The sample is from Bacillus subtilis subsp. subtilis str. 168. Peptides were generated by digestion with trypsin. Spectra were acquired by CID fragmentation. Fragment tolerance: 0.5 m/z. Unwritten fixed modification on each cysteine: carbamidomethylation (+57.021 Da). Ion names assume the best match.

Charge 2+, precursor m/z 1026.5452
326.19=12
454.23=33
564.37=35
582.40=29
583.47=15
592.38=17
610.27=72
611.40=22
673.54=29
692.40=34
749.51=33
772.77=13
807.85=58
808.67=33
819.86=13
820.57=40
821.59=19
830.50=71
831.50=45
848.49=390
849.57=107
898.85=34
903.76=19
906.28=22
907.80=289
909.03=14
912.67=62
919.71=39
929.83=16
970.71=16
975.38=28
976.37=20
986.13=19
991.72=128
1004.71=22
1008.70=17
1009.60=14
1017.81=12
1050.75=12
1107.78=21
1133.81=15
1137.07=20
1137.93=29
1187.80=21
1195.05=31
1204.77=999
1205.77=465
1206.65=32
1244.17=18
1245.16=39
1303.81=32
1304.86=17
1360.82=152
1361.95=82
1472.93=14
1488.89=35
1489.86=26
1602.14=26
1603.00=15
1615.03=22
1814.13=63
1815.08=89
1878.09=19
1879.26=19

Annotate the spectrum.
1204.77 [y11]; 1205.77 [y11 M+1]; 848.49 [b8]; 907.80 [y17++]; 1360.82 [y13]; 849.57 [b8 M+1]; 1361.95 [y13 M+1]; 830.50 [b8-H2O]; 1814.13 [y17]; 820.57 [a8]; 919.71 [y8]; 1488.89 [y14]; 564.37 [b5]; 692.40 [b6]; 749.51 [b7]; 1303.81 [y12]; 673.54 [y6]; 1489.86 [y14 M+1]; 1107.78 [y10]; 1187.80 [y11-NH3]; 1878.09 [b18]; 1879.26 [b18 M+1]; 1304.86 [y12 M+1]

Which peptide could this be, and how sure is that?
THPDLQGVPGMFVNTVALR (90%)

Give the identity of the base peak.
That peak, m/z 1204.77, is y11: the last 11 residues (PGMFVNTVALR), charge 1+.

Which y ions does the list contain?
y6, y8, y10, y11, y12, y13, y14 and y17.